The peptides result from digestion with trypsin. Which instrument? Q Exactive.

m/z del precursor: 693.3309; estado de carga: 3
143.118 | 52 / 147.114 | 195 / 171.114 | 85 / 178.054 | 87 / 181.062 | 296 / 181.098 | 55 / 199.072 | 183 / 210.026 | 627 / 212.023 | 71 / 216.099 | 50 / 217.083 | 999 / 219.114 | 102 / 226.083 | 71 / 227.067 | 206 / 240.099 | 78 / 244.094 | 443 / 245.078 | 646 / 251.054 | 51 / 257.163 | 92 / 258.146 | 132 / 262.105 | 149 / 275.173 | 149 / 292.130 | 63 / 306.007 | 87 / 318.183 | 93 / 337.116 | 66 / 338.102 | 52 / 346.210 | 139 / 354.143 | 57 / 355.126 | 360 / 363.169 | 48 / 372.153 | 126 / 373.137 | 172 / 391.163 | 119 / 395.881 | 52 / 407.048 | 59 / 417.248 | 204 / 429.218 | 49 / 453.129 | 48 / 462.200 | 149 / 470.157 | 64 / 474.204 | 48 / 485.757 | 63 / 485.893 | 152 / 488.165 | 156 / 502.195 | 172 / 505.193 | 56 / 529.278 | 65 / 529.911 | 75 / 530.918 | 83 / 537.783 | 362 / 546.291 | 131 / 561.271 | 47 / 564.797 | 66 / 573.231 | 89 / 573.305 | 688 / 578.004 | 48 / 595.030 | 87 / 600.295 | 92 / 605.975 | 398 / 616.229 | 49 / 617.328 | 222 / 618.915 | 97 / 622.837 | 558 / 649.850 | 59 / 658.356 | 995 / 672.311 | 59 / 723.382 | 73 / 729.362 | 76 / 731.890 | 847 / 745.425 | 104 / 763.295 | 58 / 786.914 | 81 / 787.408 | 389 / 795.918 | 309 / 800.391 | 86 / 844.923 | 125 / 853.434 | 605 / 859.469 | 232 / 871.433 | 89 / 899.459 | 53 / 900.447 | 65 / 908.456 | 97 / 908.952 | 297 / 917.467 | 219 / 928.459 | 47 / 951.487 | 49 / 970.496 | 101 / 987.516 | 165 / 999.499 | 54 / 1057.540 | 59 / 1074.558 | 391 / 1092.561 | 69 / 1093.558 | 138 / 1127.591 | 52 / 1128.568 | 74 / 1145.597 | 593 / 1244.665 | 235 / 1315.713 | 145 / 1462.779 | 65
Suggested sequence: DEQDQFAVASQNKAEAAQK (confidence 0.99)
Mods: none
Elemental formula: C86H136N26O34
Intensity explained: 73%
Bond coverage: 16 of 18
Fragment matches:
* 147.114 = y1
* 275.173 = y2
* 346.210 = y3
* 417.248 = y4
* 546.291 = y5
* 617.328 = y6
* 745.425 = y7
* 859.469 = y8
* 1074.558 = y10
* 537.783 = y10^2+
* 1145.597 = y11
* 573.305 = y11^2+
* 1244.665 = y12
* 622.837 = y12^2+
* 1315.713 = y13
* 658.356 = y13^2+
* 1462.779 = y14
* 731.890 = y14^2+
* 795.918 = y15^2+
* 853.434 = y16^2+
* 917.467 = y17^2+
* 245.078 = b2
* 373.137 = b3
* 488.165 = b4
* 616.229 = b5
* 763.295 = b6
* 257.163 = y2-H2O
* 258.146 = y2-NH3
* 970.496 = y9-NH3
* 485.757 = y9-NH3^2+
* 1057.540 = y10-NH3
* 1127.591 = y11-H2O
* 1128.568 = y11-NH3
* 723.382 = y14-NH3^2+
* 786.914 = y15-H2O^2+
* 787.408 = y15-NH3^2+
* 844.923 = y16-NH3^2+
* 908.456 = y17-H2O^2+
* 908.952 = y17-NH3^2+
* 227.067 = b2-H2O
* 355.126 = b3-H2O
* 470.157 = b4-H2O
* 217.083 = a2
* 143.118 = internal-AV-CO
* 171.114 = internal-AV
* 216.099 = internal-SQ
* 219.114 = internal-FA
* 244.094 = internal-QD
* 318.183 = internal-FAV
* 372.153 = internal-QDQ
* 391.163 = internal-DQF
* 462.200 = internal-DQFA